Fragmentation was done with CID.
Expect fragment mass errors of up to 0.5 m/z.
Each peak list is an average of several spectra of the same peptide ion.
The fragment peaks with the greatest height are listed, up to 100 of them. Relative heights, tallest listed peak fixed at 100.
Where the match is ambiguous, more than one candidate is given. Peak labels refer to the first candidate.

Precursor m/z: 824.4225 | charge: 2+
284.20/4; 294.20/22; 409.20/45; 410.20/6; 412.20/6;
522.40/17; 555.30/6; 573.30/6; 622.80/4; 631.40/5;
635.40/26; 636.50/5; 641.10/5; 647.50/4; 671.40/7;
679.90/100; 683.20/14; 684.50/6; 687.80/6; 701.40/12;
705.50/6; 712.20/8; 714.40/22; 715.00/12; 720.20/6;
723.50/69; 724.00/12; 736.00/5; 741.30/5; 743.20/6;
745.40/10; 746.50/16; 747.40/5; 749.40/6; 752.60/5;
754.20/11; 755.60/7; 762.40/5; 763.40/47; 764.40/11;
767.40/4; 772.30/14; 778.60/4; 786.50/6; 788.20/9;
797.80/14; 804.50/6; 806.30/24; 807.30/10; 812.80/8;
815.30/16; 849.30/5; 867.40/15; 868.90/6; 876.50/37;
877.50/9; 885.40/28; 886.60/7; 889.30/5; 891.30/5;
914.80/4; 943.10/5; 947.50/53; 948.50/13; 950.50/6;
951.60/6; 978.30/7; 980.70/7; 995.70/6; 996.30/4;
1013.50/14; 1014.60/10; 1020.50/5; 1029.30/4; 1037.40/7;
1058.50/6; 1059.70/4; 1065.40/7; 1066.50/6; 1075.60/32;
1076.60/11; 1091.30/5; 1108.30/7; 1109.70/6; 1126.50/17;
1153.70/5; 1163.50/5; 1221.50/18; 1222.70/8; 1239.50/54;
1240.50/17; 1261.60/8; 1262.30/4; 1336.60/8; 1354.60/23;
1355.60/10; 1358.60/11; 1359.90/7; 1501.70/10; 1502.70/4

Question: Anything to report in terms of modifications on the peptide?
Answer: Nope.

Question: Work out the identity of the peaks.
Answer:
294.20 y2 +FK
409.20 y3 +D
522.40 y4 +L
635.40 y5 +L
763.40 y6 +Q
876.50 y7 +I
947.50 y8 +A
1075.60 y9 +Q
1261.60 y10 +W
631.40 y10^2+
1358.60 y11 +P
679.90 y11^2+
723.50 y12^2+ +S
573.30 b5
701.40 b6 +Q
772.30 b7 +A
885.40 b8 +I
1013.50 b9 +Q
1126.50 b10 +L
1239.50 b11 +L
1354.60 b12 +D
1501.70 b13 +F
745.40 y6-H2O
1058.50 y9-NH3
714.40 y12-H2O^2+
555.30 b5-H2O
683.20 b6-H2O
754.20 b7-H2O
867.40 b8-H2O
1336.60 b12-H2O
815.30 prec-H2O^2+
410.20 y3 isotope
636.50 y5 isotope
764.40 y6 isotope
877.50 y7 isotope
886.60 b8 isotope
948.50 y8 isotope
1014.60 b9 isotope
1059.70 y9-NH3 isotope
1076.60 y9 isotope
1240.50 b11 isotope
1355.60 b12 isotope
1502.70 b13 isotope

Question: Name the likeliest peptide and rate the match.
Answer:
  SDSPWQAIQLLDFK, 99%

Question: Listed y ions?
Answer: y2, y3, y4, y5, y6, y7, y8, y9, y10, y11 and y12.